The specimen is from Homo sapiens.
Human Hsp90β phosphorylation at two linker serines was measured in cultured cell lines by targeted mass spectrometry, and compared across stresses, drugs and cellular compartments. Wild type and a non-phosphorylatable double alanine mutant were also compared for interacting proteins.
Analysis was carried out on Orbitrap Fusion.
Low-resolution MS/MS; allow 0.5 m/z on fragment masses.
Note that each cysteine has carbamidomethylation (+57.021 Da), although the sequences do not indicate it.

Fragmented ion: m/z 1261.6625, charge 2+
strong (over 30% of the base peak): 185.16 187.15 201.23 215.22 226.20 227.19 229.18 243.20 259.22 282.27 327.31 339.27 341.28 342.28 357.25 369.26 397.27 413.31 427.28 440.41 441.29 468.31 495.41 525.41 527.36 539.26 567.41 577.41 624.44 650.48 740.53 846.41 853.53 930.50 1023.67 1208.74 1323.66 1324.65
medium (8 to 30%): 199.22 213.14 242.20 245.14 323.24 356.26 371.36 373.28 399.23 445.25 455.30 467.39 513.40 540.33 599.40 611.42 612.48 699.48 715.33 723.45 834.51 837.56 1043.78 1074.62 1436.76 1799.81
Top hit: GVPQIEVTFDIDANGILNVSAVDK(+8.01)
Est. probability: 99%
Modified residues: a heavy SILAC label on K24
Chemical formula: C105[13C]6H180N26[15N]2O38
Theoretical neutral mass: 2521.3155 Da
Matched intensity: 28%
Source protein: Heat shock cognate 71 kDa protein (HSPA8, P11142)
Residues: 470-493
Observed mass: 2521.310 Da
Residues whose order the peaks leave open: G1-I5, T8-D10, A13-N14, G15-I16, N18-V19, V22-K24
Marked peaks: 226.20 -> a3 | 527.36 -> y5 | 853.53 -> y8 | 1023.67 -> y10 | 1323.66 -> y13 | 740.53 -> y7 | 440.41 -> y4 | 624.44 -> b6 | 369.26 -> y3 | 1208.74 -> y12 | 1324.65 -> y13 iso1 | 495.41 -> b5 | 467.39 -> a5 | 723.45 -> b7 | 1799.81 -> y17 | 1436.76 -> y14